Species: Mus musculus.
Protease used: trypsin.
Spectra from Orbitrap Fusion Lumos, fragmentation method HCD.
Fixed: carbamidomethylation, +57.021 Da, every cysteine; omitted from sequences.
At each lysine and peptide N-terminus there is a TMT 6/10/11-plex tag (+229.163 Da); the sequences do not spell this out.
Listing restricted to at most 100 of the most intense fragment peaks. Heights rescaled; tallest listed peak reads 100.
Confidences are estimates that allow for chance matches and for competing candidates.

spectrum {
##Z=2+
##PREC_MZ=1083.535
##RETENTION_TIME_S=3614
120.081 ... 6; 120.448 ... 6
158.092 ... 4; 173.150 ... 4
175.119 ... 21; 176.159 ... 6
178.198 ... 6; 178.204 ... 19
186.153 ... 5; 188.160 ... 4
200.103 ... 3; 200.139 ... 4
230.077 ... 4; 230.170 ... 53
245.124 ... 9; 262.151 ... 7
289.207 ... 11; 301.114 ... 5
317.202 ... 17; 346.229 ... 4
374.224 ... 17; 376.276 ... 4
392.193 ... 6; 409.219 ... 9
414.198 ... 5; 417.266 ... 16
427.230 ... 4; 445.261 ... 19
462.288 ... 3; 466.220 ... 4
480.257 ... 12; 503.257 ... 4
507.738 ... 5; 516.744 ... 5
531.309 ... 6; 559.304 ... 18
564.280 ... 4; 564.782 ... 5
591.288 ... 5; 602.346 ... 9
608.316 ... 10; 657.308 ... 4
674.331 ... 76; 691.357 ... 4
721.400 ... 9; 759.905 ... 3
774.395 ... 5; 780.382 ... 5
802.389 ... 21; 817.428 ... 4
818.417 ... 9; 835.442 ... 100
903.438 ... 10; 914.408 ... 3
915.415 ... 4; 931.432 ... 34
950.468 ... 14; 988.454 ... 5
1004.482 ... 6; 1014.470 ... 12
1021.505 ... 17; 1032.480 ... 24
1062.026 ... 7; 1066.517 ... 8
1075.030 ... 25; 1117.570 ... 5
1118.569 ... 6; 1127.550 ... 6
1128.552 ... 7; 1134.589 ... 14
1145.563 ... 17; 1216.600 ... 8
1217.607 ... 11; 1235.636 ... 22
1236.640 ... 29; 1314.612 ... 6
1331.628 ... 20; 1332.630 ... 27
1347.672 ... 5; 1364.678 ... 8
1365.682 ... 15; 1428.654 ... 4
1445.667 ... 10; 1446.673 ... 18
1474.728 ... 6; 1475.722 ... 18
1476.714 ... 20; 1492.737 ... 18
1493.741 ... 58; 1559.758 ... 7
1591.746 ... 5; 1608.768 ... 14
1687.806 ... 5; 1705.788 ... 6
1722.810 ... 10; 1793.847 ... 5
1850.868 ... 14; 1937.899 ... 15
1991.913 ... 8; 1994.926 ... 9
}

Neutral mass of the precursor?
Using (m/z − 1.00728) × 2, the mass is 2165.055 Da.

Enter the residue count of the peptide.
Residues: 18.

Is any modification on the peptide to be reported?
Negative.

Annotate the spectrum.
120.081: imm(F); 158.092: y1-NH3+; 175.119: y1+; 200.103: int QA; 230.077: int ND; 230.170: cleaved tag; 245.124: y2-NH3+; 262.151: y2+; 289.207: a1+; 301.114: int AND; 317.202: b1+; 346.229: a2+; 374.224: b2+; 392.193: y3-NH3+; 409.219: y3+; 414.198: int LADN; 417.266: a3+; 427.230: int NIQA; 445.261: b3+; 480.257: y4+; 531.309: a4+; 559.304: b4+; 591.288: y5-NH3+; 608.316: y5+; 657.308: b5-NH3+; 674.331: b5+; 721.400: y6+; 774.395: a6+; 802.389: b6+; 817.428: y7-H2O+; 818.417: y7-NH3+; 835.442: y7+; 903.438: a7+; 914.408: b7-NH3+; 915.415: b7-NH3+ 13C; 931.432: b7+; 950.468: y8+; 1004.482: y9-NH3+; 1014.470: b8-H2O+; 1021.505: y9+; 1032.480: b8+; 1075.030: p-NH3++; 1117.570: y10-NH3+; 1118.569: y10-NH3+ 13C; 1127.550: b9-H2O+; 1128.552: b9-H2O+ 13C; 1134.589: y10+; 1145.563: b9+; 1216.600: b10+; 1217.607: b10+ 13C; 1235.636: y11+; 1236.640: y11+ 13C; 1314.612: b11-NH3+; 1331.628: b11+; 1332.630: b11+ 13C; 1364.678: y12+; 1428.654: b12-NH3+; 1445.667: b12+; 1446.673: b12+ 13C; 1474.728: y13-H2O+; 1475.722: y13-NH3+; 1476.714: y13-NH3+ 13C; 1492.737: y13+

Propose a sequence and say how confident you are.
SGANDQETLADNIQAFSR, 99%

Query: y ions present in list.
y1, y2, y3, y4, y5, y6, y7, y8, y9, y10, y11, y12 and y13.

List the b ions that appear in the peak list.
b1, b2, b3, b4, b5, b6, b7, b8, b9, b10, b11 and b12.

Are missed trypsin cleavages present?
No.

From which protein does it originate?
2-Hydroxyacid oxidase 1 (Hao1, Q9WU19), residues 29 to 46.